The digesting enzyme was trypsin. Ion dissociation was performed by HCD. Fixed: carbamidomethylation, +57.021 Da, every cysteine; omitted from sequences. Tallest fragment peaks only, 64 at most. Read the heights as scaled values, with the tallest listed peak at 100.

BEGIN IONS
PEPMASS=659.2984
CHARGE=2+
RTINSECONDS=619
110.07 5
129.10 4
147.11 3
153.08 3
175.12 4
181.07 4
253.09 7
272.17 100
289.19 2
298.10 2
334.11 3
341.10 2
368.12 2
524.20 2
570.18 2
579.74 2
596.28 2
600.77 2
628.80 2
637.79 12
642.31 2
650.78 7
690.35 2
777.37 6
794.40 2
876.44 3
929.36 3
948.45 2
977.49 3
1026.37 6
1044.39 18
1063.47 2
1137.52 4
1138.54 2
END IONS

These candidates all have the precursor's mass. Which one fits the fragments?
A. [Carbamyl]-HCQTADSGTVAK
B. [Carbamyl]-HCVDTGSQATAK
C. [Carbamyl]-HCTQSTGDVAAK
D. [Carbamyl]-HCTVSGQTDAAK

D: [Carbamyl]-HCTVSGQTDAAK. Count the b and y ions that match: 5 for A, 5 for B, 7 for C and 9 for D.

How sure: high, 99%
Labelled peaks: 147.11 is y1, 289.19 is y3, 690.35 is y7, 777.37 is y8, 876.44 is y9, 977.49 is y10, 1137.52 is y11, 181.07 is b1, 341.10 is b2, 129.10 is y1-H2O, 153.08 is a1, 650.78 is parent-NH3^2+, 110.07 is imm(H)